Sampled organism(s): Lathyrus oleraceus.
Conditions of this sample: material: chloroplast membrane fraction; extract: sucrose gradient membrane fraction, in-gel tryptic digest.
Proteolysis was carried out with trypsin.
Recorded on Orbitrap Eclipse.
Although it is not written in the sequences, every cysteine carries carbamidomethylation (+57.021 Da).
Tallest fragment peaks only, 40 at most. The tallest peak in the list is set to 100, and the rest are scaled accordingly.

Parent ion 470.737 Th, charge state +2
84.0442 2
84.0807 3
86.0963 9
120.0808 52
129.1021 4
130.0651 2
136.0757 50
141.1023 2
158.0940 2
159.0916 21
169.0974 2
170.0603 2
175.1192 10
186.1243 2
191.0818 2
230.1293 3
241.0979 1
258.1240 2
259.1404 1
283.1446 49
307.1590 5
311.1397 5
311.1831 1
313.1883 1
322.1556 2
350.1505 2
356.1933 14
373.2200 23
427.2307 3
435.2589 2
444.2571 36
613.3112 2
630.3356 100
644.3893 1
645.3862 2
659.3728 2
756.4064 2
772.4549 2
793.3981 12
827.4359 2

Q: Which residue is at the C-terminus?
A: Residue: arginine (R).

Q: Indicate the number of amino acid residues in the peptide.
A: The peptide has 7 residues.

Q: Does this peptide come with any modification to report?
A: No, none to report.

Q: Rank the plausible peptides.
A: FYWAPTR, secure

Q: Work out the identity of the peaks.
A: 120.0808 is Imm-F; 136.0757 is Imm-Y; 141.1023 is internal AP-CO; 158.0940 is y(1)-NH3; 159.0916 is Imm-W; 169.0974 is internal AP; 175.1192 is y(1); 230.1293 is internal WA-CO; 258.1240 is internal WA; 259.1404 is y(2)-NH3; 283.1446 is a(2); 307.1590 is y(5)-NH3 2+; 311.1397 is b(2); 322.1556 is internal YW-CO; 350.1505 is internal YW; 356.1933 is y(3)-NH3; 373.2200 is y(3); 427.2307 is y(4)-NH3; 444.2571 is y(4); 613.3112 is y(5)-NH3; 630.3356 is y(5); 793.3981 is y(6)

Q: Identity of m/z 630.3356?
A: Identity of m/z 630.3356: y(5) - the last 5 residues (WAPTR), charge 1+.

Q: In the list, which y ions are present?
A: y1, y3, y4, y5 and y6.

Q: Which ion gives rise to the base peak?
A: m/z 630.3356: y(5), the last 5 residues (WAPTR), charge 1+.